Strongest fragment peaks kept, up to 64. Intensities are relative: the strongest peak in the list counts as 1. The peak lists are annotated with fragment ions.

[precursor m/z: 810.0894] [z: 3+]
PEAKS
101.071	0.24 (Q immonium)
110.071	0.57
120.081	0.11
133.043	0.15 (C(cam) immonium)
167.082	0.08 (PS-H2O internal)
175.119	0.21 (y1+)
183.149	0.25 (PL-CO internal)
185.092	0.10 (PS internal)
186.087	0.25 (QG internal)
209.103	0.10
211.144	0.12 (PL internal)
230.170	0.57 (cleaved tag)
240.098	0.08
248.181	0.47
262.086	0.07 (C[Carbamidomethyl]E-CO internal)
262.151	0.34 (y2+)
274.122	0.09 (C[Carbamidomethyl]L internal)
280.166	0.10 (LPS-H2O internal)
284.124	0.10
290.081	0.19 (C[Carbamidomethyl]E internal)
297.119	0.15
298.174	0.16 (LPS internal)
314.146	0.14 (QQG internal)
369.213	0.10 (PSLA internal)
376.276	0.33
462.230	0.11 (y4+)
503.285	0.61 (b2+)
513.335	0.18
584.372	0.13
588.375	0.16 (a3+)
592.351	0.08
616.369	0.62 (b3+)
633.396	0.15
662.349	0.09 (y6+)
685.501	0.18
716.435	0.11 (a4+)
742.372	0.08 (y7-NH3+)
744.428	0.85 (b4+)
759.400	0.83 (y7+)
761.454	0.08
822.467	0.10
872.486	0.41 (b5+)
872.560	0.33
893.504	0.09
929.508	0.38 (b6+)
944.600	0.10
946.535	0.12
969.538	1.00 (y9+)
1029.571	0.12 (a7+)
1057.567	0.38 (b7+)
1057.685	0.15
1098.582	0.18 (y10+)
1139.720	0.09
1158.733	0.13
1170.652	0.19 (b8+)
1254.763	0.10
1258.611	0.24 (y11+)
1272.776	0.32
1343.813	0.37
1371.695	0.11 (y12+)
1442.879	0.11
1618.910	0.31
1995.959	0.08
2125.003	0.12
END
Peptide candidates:
  [TMT6plex]-LC[Carbamidomethyl]LQQGQLC[Carbamidomethyl]EPLPSLAESR (0.99)
Modified residues: a TMT 6/10/11-plex tag on the N-terminus, carbamidomethylation on C2 and carbamidomethylation on C9
Elemental formula: C100[13C]4H175N28[15N]O33S2
Theoretical neutral mass: 2427.2453 Da
Explained intensity: 65%
Bond coverage: 14 of 18
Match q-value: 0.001
Source protein: Nicotinate phosphoribosyltransferase (NAPRT, Q6XQN6)
Residues: 476-494
Order taken from the database: L1-C2, P11-L12, S14-L15, A16-E17

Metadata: The sample was prepared from Homo sapiens. Sample details: material: esophageal biopsy; multiplexed: Barrett's esophagus, paired adjacent normal and non-Barrett's control biopsies. Proteolytic enzyme: trypsin. MS used: Q Exactive HF-X. The software merged each recognised isotope cluster into one peak at charge 1.